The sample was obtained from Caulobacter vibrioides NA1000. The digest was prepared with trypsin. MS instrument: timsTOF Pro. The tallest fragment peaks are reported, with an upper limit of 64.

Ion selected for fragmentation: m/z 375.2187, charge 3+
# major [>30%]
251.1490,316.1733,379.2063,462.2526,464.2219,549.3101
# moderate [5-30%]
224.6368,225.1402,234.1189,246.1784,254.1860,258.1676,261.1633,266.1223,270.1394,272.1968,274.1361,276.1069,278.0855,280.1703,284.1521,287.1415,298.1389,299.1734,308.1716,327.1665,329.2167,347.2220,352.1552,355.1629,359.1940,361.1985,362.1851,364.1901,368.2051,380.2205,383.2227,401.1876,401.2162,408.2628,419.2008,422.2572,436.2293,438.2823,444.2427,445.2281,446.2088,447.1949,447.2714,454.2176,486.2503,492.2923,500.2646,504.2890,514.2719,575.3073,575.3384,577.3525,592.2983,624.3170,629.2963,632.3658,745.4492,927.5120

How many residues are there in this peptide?
It has 10 residues.

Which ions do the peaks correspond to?
mz,ion
246.1784,y2+
347.2220,y3+
462.2526,y4+
575.3384,y5+
632.3658,y6+
745.4492,y7+
251.1490,b2+
379.2063,b3+
492.2923,b4+
549.3101,b5+
329.2167,y3-H2O+
444.2427,y4-H2O+
445.2281,y4-NH3+
308.1716,y6-NH3++
361.1985,b3-H2O+
362.1851,b3-NH3+
266.1223,int(HQ)
436.2293,int(HQLG)

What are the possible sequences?
IHQLGLDTVK (secure)

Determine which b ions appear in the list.
b2, b3, b4 and b5.

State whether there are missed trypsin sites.
No, none.